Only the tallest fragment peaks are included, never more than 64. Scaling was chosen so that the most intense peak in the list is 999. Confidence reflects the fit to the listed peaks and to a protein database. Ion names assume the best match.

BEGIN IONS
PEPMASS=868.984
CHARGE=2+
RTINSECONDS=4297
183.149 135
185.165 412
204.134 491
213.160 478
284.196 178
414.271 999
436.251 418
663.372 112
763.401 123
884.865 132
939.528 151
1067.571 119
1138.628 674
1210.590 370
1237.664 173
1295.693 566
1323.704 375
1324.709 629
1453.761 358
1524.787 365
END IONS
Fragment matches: nothing assigned
Suggested sequence: not identified

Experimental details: The specimen is from Brucella abortus. The sample: strain: 104-M; material: cells. Enzymatic digestion was performed using trypsin. These spectra were measured on Q Exactive.